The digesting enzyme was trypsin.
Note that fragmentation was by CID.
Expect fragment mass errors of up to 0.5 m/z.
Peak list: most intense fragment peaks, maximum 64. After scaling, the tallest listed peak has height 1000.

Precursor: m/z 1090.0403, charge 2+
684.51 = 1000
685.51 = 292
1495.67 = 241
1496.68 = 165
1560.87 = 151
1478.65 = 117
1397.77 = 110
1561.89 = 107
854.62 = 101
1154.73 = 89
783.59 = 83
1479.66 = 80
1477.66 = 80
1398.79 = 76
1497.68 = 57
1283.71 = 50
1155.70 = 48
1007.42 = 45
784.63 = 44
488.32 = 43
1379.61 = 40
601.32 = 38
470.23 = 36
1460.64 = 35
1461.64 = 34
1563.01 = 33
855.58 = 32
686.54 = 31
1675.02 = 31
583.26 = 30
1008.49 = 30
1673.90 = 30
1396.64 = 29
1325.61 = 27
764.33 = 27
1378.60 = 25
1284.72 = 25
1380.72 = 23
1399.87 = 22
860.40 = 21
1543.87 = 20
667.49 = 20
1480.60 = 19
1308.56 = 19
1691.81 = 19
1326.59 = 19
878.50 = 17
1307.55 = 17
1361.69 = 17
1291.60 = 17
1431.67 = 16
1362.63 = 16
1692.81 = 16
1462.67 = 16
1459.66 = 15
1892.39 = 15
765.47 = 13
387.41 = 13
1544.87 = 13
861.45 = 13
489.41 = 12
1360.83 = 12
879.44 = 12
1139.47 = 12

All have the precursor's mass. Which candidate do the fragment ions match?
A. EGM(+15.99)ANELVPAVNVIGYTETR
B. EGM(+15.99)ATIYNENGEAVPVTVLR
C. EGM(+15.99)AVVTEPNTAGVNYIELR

The answer is B, EGM(+15.99)ATIYNENGEAVPVTVLR. Matched b and y ions per candidate: 2 for A, 15 for B and 0 for C.

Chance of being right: 0.99
Labelled peaks: y3 at 387.41, b6-H2O at 601.32, y6 at 684.51, y6 13C at 685.51, b7-H2O at 764.33, y7 at 783.59, y7 13C at 784.63, y8 at 854.62, y8 13C at 855.58, b9-H2O at 1007.42, y11 at 1154.73, y11 13C at 1155.70, y12 at 1283.71, y12 13C at 1284.72, b12-H2O at 1307.55, b12-NH3 at 1308.56, b12 at 1325.61, b12 13C at 1326.59, b13-H2O at 1378.60, b13-NH3 at 1379.61, b13 at 1396.64, y13 at 1397.77, y13 13C at 1398.79, b14-H2O at 1477.66, b14-NH3 at 1478.65, b14-NH3 13C at 1479.66, b14 at 1495.67, b14 13C at 1496.68, y14-NH3 at 1543.87, y14-NH3 13C at 1544.87, y14 at 1560.87, y14 13C at 1561.89, b16 at 1691.81, b16 13C at 1692.81